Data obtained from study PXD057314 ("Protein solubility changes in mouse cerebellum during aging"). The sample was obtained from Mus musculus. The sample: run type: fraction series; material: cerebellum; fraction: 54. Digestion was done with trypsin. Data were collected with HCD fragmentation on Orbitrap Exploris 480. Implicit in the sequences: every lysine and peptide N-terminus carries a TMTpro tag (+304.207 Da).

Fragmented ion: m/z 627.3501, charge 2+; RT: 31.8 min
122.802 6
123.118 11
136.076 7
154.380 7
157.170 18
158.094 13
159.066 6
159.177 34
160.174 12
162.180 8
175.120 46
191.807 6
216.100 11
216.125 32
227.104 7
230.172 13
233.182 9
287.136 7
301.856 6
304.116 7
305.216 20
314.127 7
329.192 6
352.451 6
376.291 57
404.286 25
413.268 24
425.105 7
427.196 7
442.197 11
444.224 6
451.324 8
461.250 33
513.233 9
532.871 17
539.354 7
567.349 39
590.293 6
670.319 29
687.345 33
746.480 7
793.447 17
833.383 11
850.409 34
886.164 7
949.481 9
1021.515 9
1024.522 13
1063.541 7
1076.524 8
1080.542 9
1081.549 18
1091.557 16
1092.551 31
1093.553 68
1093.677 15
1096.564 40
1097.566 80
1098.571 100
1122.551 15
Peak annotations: 136.076 -> imm(Y); 158.094 -> y1-NH3; 175.120 -> y1; 287.136 -> y5-NH3++; 305.216 -> intact tag; 376.291 -> a1; 404.286 -> b1; 442.197 -> int(PESQ); 444.224 -> y4-NH3; 461.250 -> y4; 513.233 -> int(PESQA); 539.354 -> a2; 567.349 -> b2; 590.293 -> y5; 670.319 -> y6-NH3; 687.345 -> y6; 793.447 -> b4; 833.383 -> y7-NH3; 850.409 -> y7
Top hit: VYPESQAR (confidence 99%)
Mods: only the fixed ones
Formula: C49[13C]7H89N13[15N]2O17
Theoretical neutral mass: 1252.6736 Da
Precursor error: +9.6 ppm
Bonds covered: 5 of 7
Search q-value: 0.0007